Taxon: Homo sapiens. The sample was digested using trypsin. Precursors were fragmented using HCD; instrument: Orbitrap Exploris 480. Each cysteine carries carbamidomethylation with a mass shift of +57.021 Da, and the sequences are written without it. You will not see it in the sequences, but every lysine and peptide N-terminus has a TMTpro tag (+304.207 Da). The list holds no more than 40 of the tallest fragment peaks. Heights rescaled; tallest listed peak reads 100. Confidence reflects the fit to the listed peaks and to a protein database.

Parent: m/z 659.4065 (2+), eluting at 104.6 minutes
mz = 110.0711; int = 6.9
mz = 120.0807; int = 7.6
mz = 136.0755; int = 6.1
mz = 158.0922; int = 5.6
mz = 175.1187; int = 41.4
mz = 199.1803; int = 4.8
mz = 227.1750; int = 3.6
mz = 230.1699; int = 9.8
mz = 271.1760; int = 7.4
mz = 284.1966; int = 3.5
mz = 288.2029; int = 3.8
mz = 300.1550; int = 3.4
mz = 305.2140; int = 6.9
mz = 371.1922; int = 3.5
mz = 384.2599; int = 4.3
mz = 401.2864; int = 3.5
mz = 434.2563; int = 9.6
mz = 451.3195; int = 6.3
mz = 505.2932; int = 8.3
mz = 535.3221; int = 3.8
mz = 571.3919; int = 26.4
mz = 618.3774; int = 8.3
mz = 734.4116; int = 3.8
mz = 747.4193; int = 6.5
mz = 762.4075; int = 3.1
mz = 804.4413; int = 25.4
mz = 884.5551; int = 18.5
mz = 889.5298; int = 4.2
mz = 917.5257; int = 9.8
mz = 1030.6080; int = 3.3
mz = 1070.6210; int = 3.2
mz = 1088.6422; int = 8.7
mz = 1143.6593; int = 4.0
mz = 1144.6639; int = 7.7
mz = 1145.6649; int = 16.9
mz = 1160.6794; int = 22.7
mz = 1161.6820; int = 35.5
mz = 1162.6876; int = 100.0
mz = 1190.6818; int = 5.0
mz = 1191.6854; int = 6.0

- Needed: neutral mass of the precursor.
  1316.798 Da, obtained as 2 × (m/z − 1.00728).

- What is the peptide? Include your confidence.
  EALEGILIR
P(correct): 0.99
Alternative assignments: none

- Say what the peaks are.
  y1-NH3 (158.0922), y1 (175.1187), y2-NH3 (271.1760), internal GIL (284.1966), y2 (288.2029), internal LEG (300.1550), intact tag (305.2140), internal ALEG (371.1922), y3-NH3 (384.2599), y3 (401.2864), b1 (434.2563), b2 (505.2932), y5 (571.3919), b3 (618.3774), b4 (747.4193), b5 (804.4413), y8 (884.5551), a6 (889.5298), b6 (917.5257), b7 (1030.6080)

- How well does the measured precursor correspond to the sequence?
  Taking 659.4067 as the calculated m/z, the error equals -0.3 ppm.

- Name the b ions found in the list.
  b1, b2, b3, b4, b5, b6 and b7.

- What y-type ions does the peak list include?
  y1, y2, y3, y5 and y8.

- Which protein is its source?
  Phosphorylase b kinase regulatory subunit alpha, liver isoform (PHKA2, P46019), residues 353 to 361.